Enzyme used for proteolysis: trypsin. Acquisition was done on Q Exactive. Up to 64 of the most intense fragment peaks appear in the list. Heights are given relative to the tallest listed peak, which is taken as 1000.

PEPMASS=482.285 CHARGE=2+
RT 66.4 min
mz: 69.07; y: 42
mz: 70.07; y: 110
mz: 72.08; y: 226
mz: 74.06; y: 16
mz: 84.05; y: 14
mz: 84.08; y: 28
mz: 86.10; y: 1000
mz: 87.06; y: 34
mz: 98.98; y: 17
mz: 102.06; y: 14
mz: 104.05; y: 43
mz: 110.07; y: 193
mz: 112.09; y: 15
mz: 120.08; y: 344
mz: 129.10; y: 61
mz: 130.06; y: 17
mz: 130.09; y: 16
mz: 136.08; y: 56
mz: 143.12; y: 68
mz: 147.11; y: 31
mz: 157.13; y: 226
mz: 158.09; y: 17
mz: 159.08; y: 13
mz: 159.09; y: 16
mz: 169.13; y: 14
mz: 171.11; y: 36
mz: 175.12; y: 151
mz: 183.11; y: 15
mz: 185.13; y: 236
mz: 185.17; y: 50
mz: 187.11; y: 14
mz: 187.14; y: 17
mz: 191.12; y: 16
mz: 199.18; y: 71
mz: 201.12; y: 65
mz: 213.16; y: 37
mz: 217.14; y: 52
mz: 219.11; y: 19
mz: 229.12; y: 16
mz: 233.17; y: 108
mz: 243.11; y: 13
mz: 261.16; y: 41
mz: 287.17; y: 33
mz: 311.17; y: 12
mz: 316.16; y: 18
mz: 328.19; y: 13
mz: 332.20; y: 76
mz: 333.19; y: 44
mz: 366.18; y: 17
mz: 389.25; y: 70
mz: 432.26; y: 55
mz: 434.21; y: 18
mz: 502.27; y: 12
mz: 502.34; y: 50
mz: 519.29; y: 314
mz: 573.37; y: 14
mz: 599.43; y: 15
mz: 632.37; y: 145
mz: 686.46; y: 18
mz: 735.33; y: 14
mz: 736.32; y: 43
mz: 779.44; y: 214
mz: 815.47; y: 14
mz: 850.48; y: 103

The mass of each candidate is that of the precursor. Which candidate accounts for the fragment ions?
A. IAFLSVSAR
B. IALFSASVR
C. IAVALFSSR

Answer: A
Totals of matched b and y ions: 9 for A, 6 for B and 4 for C.

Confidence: almost certain
Annotation: immonium V 72.08, immonium L/I 86.10, immonium R-NH3 112.09, immonium F 120.08, a2 157.13, y1-NH3 158.09, SA internal 159.08, y1 175.12, LS-H2O internal 183.11, b2 185.13, SV internal 187.11, AF-CO internal 191.12, LS internal 201.12, AF internal 219.11, FL-CO internal 233.17, FL internal 261.16, y3-NH3 316.16, b3 332.20, y3 333.19, y4 432.26, y5 519.29, y6 632.37, y7 779.44, y8 850.48